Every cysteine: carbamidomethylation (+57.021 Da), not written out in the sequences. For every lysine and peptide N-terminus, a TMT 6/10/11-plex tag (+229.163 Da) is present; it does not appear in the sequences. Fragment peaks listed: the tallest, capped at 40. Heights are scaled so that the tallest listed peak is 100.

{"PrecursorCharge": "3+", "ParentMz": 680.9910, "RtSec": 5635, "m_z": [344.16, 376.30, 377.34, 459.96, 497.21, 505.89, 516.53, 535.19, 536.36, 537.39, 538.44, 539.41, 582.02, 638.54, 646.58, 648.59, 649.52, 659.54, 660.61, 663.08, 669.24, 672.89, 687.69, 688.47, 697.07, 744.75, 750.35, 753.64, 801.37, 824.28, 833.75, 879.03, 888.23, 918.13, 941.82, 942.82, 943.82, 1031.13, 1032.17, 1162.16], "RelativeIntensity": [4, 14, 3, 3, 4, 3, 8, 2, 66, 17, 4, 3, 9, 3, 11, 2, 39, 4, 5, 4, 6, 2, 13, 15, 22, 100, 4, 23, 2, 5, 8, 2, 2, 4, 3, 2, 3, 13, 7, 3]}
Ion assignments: 376.30 is y1, 536.36 is y2, 649.52 is y3, 750.35 is y4, 505.89 is y6++, 344.16 is b1, 918.13 is b6, 516.53 is b7++, 582.02 is b8++, 646.58 is b9++, 697.07 is b10++, 753.64 is b11++, 833.75 is b12++, 687.69 is b10-H2O++, 744.75 is b11-H2O++, 824.28 is b12-H2O++, 377.34 is y1 iso1, 537.39 is y2 iso1
Call: NDDDNDIMETLCK
Chance of being right: 99%
Other possibilities: n/a
PTMs: only the fixed ones
Calculated mass: 2039.9546 Da
Share of listed intensity explained: 79%
Bond coverage: 8 of 12
From protein: Secreted frizzled-related protein 2 (SFRP2, Q96HF1)
Location: 179-191
Species: Homo sapiens
Precursor neutral mass: 2039.951 Da
Stretches of unproven order: D2-D6

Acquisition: The biological source of the sample is Homo sapiens. The study tests whether modulating Wnt signalling (WNT3A, WNT4, WNT5A, WNT5B, WNT5A plus WNT5B, or the tankyrase inhibitor G007-LK) helps hiPSC-derived stage 7 insulin-producing cells mature toward adult human islets. Cells from three hiPSC lines at stages S6, S7 day 7, S7 day 14 and Wnt-modulated S7 cells, together with pooled adult human islets, were compared by TMT 11-plex global proteomics. Each LC-MS run is one basic-pH fraction of a multiplexed pool, so each run holds all conditions. Recorded for this sample: run type: fraction series; material: hiPSC-derived pancreatic endocrine cells and adult pancreatic islets (mixed in TMT pool); extract: basic pH reversed-phase peptide fraction. Proteins were subjected to digestion with trypsin. Acquisition details: instrument Orbitrap Fusion, fragmentation CID. Fragment masses are of low resolution, good to about 0.5 m/z.